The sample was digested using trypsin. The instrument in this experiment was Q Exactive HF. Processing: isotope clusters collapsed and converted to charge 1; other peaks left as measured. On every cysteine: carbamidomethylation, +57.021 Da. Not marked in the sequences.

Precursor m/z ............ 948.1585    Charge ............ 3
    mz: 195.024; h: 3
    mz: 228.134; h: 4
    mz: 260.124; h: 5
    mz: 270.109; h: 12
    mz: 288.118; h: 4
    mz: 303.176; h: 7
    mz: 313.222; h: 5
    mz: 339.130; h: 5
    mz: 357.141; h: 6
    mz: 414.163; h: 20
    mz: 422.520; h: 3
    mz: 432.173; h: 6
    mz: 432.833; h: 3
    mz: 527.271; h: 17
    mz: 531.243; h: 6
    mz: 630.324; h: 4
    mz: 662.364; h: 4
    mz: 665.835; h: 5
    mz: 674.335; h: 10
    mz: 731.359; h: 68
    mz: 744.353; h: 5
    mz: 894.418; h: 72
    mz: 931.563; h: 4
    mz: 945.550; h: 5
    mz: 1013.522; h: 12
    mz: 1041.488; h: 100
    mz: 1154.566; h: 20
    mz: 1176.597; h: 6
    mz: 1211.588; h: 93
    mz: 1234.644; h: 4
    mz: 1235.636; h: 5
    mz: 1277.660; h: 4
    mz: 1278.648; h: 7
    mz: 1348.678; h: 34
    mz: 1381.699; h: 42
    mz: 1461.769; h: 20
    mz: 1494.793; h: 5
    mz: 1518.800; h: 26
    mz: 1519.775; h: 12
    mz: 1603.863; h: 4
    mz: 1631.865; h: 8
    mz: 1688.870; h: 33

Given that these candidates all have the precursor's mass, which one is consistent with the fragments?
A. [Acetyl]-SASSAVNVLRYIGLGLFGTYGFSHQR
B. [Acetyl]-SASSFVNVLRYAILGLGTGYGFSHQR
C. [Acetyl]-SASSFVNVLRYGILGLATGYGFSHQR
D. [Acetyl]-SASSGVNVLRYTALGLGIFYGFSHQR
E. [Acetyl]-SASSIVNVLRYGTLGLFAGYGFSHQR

Answer: D

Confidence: firm, 99%
Explained peaks: 228.134 is internal GLG, 260.124 is a3, 270.109 is b3-H2O, 288.118 is b3, 303.176 is y2, 357.141 is b4-H2O, 414.163 is b5-H2O, 432.173 is b5, 527.271 is y4, 531.243 is b6, 630.324 is b12-H2O++, 665.835 is b13-H2O++, 674.335 is y5, 731.359 is y6, 744.353 is b8, 894.418 is y7, 1013.522 is b10, 1041.488 is y8, 1154.566 is y9, 1176.597 is b11, 1211.588 is y10, 1234.644 is y22++, 1277.660 is b12, 1348.678 is b13, 1381.699 is y12, 1461.769 is b14, 1494.793 is y13, 1518.800 is b15, 1631.865 is b16, 1688.870 is b17